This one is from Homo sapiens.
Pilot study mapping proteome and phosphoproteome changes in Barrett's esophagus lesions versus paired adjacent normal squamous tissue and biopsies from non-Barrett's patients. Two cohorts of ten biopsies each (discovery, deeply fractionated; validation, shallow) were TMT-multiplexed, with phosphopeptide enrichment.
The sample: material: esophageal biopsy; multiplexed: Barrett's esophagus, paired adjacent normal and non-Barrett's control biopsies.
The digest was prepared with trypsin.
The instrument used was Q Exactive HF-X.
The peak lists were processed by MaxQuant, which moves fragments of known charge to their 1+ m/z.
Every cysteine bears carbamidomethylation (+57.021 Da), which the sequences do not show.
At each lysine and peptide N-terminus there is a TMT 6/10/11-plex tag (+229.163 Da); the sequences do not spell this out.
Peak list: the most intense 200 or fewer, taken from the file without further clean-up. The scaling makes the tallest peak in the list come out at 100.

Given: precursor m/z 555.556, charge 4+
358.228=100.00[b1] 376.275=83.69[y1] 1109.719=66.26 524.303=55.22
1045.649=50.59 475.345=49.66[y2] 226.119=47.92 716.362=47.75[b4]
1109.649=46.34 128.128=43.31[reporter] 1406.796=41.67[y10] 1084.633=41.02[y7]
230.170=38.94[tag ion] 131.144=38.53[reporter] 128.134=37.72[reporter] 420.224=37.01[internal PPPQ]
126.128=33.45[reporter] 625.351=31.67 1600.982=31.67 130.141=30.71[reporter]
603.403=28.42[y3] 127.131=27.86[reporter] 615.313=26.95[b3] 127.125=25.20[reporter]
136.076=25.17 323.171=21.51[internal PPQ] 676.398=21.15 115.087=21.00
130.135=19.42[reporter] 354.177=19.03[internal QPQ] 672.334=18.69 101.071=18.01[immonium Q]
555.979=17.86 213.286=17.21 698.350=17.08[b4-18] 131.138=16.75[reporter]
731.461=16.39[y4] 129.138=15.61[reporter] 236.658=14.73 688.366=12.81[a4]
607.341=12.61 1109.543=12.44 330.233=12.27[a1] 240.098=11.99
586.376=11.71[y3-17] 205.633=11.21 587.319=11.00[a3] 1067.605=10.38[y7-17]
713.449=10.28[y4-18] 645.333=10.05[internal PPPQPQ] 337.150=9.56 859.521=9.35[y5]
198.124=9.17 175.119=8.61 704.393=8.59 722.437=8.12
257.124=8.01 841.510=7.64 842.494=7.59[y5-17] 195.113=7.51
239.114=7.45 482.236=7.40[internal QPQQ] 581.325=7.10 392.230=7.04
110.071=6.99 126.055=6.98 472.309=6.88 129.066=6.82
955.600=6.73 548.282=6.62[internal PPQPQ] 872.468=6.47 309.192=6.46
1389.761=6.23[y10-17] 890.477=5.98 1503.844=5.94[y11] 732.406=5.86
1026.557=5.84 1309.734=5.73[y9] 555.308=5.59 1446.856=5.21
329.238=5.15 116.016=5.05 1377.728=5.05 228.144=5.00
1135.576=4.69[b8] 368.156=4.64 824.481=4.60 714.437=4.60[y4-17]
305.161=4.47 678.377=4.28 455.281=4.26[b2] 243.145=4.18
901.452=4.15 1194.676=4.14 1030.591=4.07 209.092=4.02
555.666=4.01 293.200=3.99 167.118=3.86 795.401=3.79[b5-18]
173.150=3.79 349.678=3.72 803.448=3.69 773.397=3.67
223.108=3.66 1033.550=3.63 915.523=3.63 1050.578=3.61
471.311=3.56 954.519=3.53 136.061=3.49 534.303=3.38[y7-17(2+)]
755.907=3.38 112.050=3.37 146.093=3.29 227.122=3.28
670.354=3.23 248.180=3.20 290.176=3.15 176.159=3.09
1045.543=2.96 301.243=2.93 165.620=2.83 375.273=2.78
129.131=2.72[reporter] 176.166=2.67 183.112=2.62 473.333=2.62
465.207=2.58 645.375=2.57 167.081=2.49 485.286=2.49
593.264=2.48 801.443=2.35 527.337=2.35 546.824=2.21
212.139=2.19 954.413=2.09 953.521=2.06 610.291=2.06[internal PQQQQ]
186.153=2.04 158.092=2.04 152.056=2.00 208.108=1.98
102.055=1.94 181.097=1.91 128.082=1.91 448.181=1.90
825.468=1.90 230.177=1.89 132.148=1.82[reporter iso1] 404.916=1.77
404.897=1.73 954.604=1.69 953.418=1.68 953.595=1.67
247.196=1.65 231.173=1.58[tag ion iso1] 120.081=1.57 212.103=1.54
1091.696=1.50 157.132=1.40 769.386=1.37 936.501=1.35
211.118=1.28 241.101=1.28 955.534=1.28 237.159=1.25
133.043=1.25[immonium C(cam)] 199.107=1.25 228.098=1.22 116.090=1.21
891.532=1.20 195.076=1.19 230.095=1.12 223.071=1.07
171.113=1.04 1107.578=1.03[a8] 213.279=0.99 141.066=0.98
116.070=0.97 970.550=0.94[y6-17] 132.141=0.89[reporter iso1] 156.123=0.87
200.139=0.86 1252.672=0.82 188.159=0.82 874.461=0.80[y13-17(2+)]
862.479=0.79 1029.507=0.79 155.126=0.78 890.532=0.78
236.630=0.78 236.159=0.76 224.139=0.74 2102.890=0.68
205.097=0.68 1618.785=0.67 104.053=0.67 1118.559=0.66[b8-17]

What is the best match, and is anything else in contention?
QPCTPPPQPQQQQVK
Confidence in the match: firm

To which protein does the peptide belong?
Cornifin-A (SPRR1A, P35321), residues 8 to 22.

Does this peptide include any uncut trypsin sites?
No, none.

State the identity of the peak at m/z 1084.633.
m/z 1084.633 = y7; the last 7 residues (PQQQQVK), charge 1+.